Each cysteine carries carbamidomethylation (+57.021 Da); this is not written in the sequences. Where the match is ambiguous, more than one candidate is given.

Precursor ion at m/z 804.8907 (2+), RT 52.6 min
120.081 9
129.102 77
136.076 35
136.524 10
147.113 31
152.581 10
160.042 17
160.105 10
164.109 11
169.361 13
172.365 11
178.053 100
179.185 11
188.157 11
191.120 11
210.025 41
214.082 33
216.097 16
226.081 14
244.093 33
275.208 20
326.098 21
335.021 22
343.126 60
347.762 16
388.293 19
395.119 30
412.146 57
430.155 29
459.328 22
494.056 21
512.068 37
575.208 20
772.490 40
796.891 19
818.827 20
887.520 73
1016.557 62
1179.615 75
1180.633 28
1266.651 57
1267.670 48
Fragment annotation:
147.113,y1 +K
275.208,y2 +K
388.293,y3 +L
459.328,y4 +A
772.490,y7 +AIE
887.520,y8 +D
1016.557,y9 +E
1179.615,y10 +Y
1266.651,y11 +S
214.082,b2 +[+42.0106]-GN
343.126,b3 +E
430.155,b4 +S
129.102,y1-H2O
326.098,b3-NH3
412.146,b4-H2O
575.208,b5-H2O
216.097,int. NE-CO
226.081,int. NE-H2O
244.093,int. NE
136.076,imm(Y)
Ranking: {"[+42.0106]-GNESYEDAIEALKK": 0.99}
Mods: acetylation on the N-terminus | Monoisotopic mass: 1607.7679 Da | Precursor mass error: -0.6 ppm | Precursor neutral mass: 1607.767 Da

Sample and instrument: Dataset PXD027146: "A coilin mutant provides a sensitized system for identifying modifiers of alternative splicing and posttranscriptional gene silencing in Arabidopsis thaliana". The sample was prepared from Arabidopsis thaliana. Recorded for this sample: strain: Col-0; material: seedlings; time: 2 weeks old. Digestion was done with trypsin. Instrument: Q Exactive, HCD.